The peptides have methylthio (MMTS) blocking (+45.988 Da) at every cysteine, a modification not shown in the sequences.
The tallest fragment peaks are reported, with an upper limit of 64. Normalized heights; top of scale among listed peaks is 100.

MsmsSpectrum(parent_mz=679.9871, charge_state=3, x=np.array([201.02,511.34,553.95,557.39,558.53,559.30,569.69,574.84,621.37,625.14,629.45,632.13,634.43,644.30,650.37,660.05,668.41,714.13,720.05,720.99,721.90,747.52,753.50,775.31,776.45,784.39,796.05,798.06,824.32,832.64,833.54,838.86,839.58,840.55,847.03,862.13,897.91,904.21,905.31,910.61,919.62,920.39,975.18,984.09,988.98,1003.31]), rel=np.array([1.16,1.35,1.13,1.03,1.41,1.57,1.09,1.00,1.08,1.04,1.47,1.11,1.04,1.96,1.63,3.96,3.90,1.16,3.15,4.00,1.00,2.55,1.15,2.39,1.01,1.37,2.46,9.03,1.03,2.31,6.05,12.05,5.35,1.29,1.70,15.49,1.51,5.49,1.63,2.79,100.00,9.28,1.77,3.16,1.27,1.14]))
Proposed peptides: {"AEDGATLLELVEDCGPLPK + a sodium ion in place of a proton (+21.982 Da) (site open)": 0.90}
Protein: Single domain-containing protein (BEMITA_LOCUS2904, A0A9P0F0C3)
Species: Bemisia tabaci
Measured neutral mass: 2036.939 Da
Ions assigned:
| m/z | ion |
|---|---|
| 919.62 | y17²⁺ |
| 862.13 | y16²⁺ |
| 798.06 | y14²⁺ |
| 833.54 | y15²⁺ |
| 904.21 | y8 |
| 660.05 | y6 |
| 984.09 | y18²⁺ |
| 747.52 | y13²⁺ |
| 775.31 | y7 |
| 905.31 | y8+i |
| 776.45 | y7+i |

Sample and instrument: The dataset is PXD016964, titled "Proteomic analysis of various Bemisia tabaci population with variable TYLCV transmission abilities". Sample source (organism): Bemisia tabaci. Sample conditions: material: whole adult insects; medium: cotton seedlings. The enzyme used for digestion was trypsin. The instrument used was LTQ Orbitrap Velos. Fragment masses are of low resolution, good to about 0.5 m/z.